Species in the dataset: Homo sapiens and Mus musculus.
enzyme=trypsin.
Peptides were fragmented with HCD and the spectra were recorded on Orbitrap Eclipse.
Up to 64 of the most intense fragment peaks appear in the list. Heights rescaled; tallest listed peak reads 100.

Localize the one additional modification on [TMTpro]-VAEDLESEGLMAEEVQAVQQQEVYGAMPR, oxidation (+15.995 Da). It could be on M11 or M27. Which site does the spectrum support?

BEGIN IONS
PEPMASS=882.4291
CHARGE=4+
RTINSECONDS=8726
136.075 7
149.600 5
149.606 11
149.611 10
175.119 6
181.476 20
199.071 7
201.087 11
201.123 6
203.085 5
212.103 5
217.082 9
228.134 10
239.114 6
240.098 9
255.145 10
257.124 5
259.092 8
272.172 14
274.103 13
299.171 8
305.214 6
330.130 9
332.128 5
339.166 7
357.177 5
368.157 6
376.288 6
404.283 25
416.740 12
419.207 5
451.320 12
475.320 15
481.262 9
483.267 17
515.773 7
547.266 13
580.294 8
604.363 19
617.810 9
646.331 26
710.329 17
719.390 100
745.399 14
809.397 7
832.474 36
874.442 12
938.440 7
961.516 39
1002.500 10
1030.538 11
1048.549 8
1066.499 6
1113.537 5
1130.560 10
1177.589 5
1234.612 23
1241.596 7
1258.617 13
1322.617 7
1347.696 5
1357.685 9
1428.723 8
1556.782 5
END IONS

y5+ at 547.266, y6+ at 710.329 and y7+ at 809.397 will fit M27 but will not fit M11. Site: M27. Peptide: [TMTpro]-VAEDLESEGLMAEEVQAVQQQEVYGAM[Oxidation]PR.

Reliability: 99%
Peak labels:
719.390: b4+
961.516: b6+
832.474: b5+
646.331: y6-CH4SO+
404.283: b1+
1234.612: b9+
604.363: b3+
710.329: y6+
483.267: y5-CH4SO+
475.320: b2+
272.172: y2+
745.399: y7-CH4SO+
547.266: y5+
1258.617: y11-CH4SO+
274.103: SEG internal
874.442: y8-CH4SO+
201.087: AE internal
1030.538: b7-H2O+
255.145: y2-NH3+
1130.560: y10-CH4SO+
1002.500: y9-CH4SO+
228.134: VQ internal
330.130: AEE internal
1357.685: y12-CH4SO+
217.082: ES internal
299.171: VQA internal
1048.549: b7+
259.092: EE internal
1428.723: y13-CH4SO+
809.397: y7+
1322.617: y11+
199.071: ES-H2O internal
136.075: Imm-Y
339.166: EVQ-H2O internal
938.440: y8+
376.288: a1+
305.214: intact tag
1066.499: y9+
175.119: y1+
1347.696: b10+
1177.589: b8+
203.085: MA internal
419.207: y3+
357.177: EVQ internal
257.124: QQ internal
332.128: MAE internal
1556.782: y14-CH4SO+